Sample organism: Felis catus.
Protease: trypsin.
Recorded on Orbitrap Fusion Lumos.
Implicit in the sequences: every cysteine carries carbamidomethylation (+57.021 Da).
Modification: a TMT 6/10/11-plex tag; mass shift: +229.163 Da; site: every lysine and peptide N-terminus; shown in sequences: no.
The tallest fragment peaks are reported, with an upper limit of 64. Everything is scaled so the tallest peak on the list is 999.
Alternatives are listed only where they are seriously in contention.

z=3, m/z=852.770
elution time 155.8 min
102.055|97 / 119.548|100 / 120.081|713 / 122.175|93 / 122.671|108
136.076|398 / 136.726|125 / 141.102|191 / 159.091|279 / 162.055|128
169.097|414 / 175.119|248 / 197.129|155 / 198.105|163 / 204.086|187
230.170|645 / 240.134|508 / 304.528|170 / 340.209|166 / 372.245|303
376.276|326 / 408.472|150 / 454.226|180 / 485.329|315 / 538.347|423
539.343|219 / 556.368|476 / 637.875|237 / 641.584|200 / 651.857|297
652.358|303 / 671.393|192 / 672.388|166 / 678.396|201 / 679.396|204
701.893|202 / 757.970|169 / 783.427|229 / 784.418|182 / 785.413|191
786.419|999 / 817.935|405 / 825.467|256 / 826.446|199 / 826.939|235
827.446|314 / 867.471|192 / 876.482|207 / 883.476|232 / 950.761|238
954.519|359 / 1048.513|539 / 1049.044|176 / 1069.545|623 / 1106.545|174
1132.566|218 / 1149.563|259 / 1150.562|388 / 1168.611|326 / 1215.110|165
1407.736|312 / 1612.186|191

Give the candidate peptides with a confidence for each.
AALADDFDTPAAVDAVMDLIHR
ID confidence: high, 99%

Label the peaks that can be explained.
175.119: y1; 538.347: y4; 784.418: y6; 883.476: y7; 954.519: y8; 1069.545: y9; 1168.611: y10; 1407.736: y13; 372.245: b2; 485.329: b3; 556.368: b4; 671.393: b5; 786.419: b6; 1048.513: b8; 1149.563: b9; 240.134: internal-PAA; 454.226: internal-PAAVD; 120.081: imm(F); 230.170: cleaved tag